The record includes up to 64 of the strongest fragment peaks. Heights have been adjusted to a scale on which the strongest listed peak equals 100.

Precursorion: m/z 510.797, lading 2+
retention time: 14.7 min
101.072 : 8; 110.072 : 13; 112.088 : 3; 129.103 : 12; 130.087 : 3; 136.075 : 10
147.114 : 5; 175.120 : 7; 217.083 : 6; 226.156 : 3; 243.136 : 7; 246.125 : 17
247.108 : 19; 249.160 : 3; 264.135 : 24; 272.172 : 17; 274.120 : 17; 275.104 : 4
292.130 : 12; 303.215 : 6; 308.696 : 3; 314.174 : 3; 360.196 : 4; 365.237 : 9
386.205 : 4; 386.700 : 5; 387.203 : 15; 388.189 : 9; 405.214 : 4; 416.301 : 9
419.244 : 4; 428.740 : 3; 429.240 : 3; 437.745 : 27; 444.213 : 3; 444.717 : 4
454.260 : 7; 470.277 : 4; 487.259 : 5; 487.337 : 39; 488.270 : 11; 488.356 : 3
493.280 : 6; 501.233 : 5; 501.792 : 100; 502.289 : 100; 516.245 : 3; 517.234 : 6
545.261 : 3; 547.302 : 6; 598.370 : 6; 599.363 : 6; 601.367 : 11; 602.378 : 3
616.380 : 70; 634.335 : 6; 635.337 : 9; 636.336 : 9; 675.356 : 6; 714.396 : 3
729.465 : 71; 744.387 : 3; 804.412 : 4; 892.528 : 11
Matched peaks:
m/z 101.072: a1+
m/z 112.088: immonium R-NH3
m/z 129.103: y1-H2O+
m/z 130.087: y1-NH3+
m/z 136.075: immonium Y
m/z 147.114: y1+
m/z 243.136: int. IE
m/z 264.135: a2+
m/z 274.120: b2-H2O+
m/z 275.104: b2-NH3+
m/z 292.130: b2+
m/z 303.215: y2+
m/z 308.696: y5++
m/z 314.174: int. IEA
m/z 365.237: y6++
m/z 387.203: b3-H2O+
m/z 388.189: b3-NH3+
m/z 405.214: b3+
m/z 416.301: y3+
m/z 428.740: b7-H2O++
m/z 429.240: b7-H2O++ isotope
m/z 437.745: b7++
m/z 470.277: int. EAIR
m/z 487.337: y4+
m/z 501.792: prec-H2O++
m/z 502.289: prec-NH3++
m/z 516.245: b4-H2O+
m/z 517.234: b4-NH3+
m/z 598.370: y5-H2O+
m/z 616.380: y5+
m/z 729.465: y6+
m/z 892.528: y7+
ID: QYIEAIRK
Posterior probability: 0.99
Other contenders: nothing close
Elemental formula: C46H77N13O13
Calculated monoisotopic mass: 1019.5764 Da
Matched intensity: 74%
Cleavages seen: 7 of 7
Protein match: PhoH-like protein (SAMN02745219_00054, A0A1M6A8M2)
Location: 121-128
Precursor neutral mass: 1019.579 Da
Order taken from the database: none

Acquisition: The biological material was derived from Desulfofundulus sp. TPOSR. The sample: strain: TPOSR (DSM 110707); genome: GCF_011393055.1; material: cells; treatment: lactate (20 mM) as electron donor; time: mid-exponential phase. Digestion was done with trypsin. The mass spectrometer used was Orbitrap Exploris 480, with HCD as the fragmentation method.